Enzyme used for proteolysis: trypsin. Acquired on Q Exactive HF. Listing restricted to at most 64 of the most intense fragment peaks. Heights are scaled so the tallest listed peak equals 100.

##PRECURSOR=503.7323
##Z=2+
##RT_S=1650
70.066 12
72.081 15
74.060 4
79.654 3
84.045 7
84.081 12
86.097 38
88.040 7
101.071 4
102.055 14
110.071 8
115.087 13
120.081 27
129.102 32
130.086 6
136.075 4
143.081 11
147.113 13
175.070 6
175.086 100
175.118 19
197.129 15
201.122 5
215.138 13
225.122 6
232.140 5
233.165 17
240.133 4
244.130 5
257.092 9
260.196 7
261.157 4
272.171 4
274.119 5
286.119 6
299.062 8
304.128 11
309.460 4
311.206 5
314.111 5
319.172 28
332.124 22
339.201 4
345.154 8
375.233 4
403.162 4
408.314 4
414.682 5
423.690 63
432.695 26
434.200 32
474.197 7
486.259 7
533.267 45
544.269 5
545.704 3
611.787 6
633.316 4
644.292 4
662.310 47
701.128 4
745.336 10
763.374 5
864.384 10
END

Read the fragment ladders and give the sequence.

Precursor (2+) at m/z 503.7323: neutral mass 1005.450 Da.

y-ion ladder, read starting at the C-terminus, from H2O plus a proton (19.018):
y1 175.118: +156.100 = R
y2 232.140: +57.022 = G
y3 319.172: +87.032 = S
y4 434.200: +115.028 = D
y5 533.267: +99.067 = V
y6 662.310: +129.043 = E
y? 864.384: +202.074 = a gap consistent with A + M, or D + S
Mass difference, last y ion to MH+: 142.07 = possibly A + A

b ladder (N-terminus first), start = proton (1.007):
b2 143.081: +142.074 = possibly A + A
b? 345.154: +202.073 = a gap consistent with A + M, or D + S
b? 474.197: +129.043 = E

Putting the steps together: [gap 142.074][gap 202.073]EVDSGR. This is not a full sequence.

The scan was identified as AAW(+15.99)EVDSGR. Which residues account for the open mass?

The gap of 142.074 is AA, calculated 142.074.
The gap of 202.073 is W(+15.99), calculated 202.074.
Total: 1005.452 Da calculated, 1005.450 Da from the precursor.

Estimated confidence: probable
Fragment ions: 72.081: imm(V), 84.045: imm(E-H2O), 88.040: imm(D), 102.055: imm(E), 115.087: a2, 143.081: b2, 175.118: y1, 232.140: y2, 319.172: y3, 345.154: b3, 403.162: int. AW(+15.99)E, 423.690: y7-H2O++, 432.695: y7++, 434.200: y4, 474.197: b4, 533.267: y5, 644.292: y6-H2O, 662.310: y6, 864.384: y7